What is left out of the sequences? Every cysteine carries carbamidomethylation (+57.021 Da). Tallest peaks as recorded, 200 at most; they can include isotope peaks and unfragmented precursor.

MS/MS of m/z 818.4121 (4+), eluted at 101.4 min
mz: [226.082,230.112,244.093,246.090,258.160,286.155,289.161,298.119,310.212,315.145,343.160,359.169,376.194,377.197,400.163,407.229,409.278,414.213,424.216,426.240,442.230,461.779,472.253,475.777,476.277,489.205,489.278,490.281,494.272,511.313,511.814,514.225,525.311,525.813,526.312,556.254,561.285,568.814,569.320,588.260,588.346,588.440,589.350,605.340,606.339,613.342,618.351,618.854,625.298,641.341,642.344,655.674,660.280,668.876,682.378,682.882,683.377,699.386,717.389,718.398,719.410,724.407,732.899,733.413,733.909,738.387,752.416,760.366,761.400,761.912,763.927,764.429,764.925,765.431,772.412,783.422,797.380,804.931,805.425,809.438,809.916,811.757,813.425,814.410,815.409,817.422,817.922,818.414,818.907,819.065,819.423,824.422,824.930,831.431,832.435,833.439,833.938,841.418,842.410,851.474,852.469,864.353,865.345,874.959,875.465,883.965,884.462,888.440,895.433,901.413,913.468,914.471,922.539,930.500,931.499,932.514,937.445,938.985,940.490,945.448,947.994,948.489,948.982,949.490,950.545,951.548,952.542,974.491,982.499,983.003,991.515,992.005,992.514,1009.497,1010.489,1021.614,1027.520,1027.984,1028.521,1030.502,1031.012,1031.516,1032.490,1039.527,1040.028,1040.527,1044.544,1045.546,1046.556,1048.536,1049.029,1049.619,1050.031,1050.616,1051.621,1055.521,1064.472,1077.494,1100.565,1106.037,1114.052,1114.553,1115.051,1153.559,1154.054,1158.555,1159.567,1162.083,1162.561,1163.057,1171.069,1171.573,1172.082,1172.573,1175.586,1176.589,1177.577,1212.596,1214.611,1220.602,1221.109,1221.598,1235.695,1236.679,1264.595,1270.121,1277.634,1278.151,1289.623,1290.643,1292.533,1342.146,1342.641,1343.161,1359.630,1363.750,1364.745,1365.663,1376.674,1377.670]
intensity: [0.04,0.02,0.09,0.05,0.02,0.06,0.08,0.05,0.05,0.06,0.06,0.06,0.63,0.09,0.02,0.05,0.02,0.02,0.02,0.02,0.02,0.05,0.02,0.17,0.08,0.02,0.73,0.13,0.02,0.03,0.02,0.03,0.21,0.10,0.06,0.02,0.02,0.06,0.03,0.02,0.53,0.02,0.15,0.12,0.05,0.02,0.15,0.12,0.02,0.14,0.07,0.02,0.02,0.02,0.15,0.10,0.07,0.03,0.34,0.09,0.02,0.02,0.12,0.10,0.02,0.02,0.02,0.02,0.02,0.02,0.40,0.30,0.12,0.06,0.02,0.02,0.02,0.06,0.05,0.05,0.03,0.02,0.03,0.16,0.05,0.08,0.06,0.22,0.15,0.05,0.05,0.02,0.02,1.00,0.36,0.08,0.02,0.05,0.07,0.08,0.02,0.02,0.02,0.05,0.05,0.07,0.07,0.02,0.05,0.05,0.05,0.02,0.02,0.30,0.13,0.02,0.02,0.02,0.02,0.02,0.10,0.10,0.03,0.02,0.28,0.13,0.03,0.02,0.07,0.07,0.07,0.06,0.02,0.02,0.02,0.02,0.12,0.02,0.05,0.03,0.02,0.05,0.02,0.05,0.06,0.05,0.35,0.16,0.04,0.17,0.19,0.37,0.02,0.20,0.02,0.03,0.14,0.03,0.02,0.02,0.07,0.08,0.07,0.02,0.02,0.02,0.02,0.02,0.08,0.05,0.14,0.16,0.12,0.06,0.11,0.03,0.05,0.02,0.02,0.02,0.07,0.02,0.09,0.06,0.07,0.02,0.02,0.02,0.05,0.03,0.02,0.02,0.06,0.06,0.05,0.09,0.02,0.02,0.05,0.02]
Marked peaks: 289.161 [y2 +NR], 376.194 [y3 +S], 489.278 [y4 +I], 588.346 [y5 +V], 717.389 [y6 +E], 831.431 [y7 +N], 930.500 [y8 +V], 1044.544 [y9 +N], 1175.586 [y10 +M], 1289.623 [y11 +N], 494.272 [b4], 641.341 [b5 +F], 738.387 [b6 +P], 851.474 [b7 +L], 426.240 [b7++], 950.545 [b8 +V], 475.777 [b8++], 1049.619 [b9 +V], 525.311 [b9++], 1235.695 [b10 +W], 618.351 [b10++], 1363.750 [b11 +Q], 682.378 [b11++], 732.899 [b12++ +T], 804.931 [b14++ +GS], 883.965 [b16++ +GT], 947.994 [b17++ +Q], 991.515 [b18++ +S], 1048.536 [b19++ +N], 1114.052 [b20++ +M], 1171.069 [b21++ +N], 1220.602 [b22++ +V], 1277.634 [b23++ +N], 1342.146 [b24++ +E], 359.169 [y3-NH3], 472.253 [y4-NH3], 699.386 [y6-H2O], 813.425 [y7-H2O], 814.410 [y7-NH3], 913.468 [y8-NH3], 1027.520 [y9-NH3], 1158.555 [y10-NH3], 1359.630 [y12-NH3], 945.448 [y18-H2O++], 752.416 [b13-H2O++], 874.959 [b16-H2O++], 938.985 [b17-H2O++], 982.499 [b18-H2O++], 1039.527 [b19-H2O++], 1162.561 [b21-NH3++], 613.342 [a5], 1021.614 [a9], 818.414 [prec++++], 226.082 [internal NE-H2O], 230.112 [internal QT], 244.093 [internal NE], 246.090 [internal NM], 258.160 [internal VW-CO], 286.155 [internal VW], 310.212 [internal PLV], 315.145 [internal WQ], 343.160 [internal VNE], 400.163 [internal DHF], 409.278 [internal PLVV], 414.213 [internal VWQ], 442.230 [internal VNEV], 377.197 [y3 iso1], 476.277 [b8++ iso1], 490.281 [y4 iso1], 525.813 [b9++ iso1], 526.312 [b9++ iso2], 589.350 [y5 iso1], 618.854 [b10++ iso1], 642.344 [b5 iso1], 682.882 [b11++ iso1], 718.398 [y6 iso1], 815.409 [y7-NH3 iso1], 832.435 [y7 iso1], 833.439 [y7 iso2], 875.465 [b16-H2O++ iso1], 884.462 [b16++ iso1], 914.471 [y8-NH3 iso1], 931.499 [y8 iso1], 948.489 [b17++ iso1], 951.548 [b8 iso1], 983.003 [b18-H2O++ iso1], 1028.521 [y9-NH3 iso1], 1040.028 [b19-H2O++ iso1], 1040.527 [b19-H2O++ iso2], 1045.546 [y9 iso1], 1046.556 [y9 iso2], 1049.029 [b19++ iso1], 1050.616 [b9 iso1], 1051.621 [b9 iso2], 1114.553 [b20++ iso1], 1115.051 [b20++ iso2], 1159.567 [y10-NH3 iso1], 1163.057 [b21-NH3++ iso1], 1171.573 [b21++ iso1], 1172.082 [b21++ iso2], 1176.589 [y10 iso1], 1342.641 [b24++ iso1], 1364.745 [b11 iso1]
Best hit: LKDHFPLVVWQTGSGTQSNMNVNEVISNR [high]
Formula: C142H224N42O45S; Monoisotopic mass: 3269.6251 Da; Mass error: -1.8 ppm; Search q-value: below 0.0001; Protein match: fumarate hydratase (NEMVEDRAFT_v1g237597, A7SYK1); Protein's organism: Nematostella vectensis; Observed mass: 3269.619 Da

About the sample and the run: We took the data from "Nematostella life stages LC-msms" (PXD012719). Sampled organism(s): Nematostella vectensis. Proteolysis: trypsin. MS2 spectra: HCD, acquired on Q Exactive.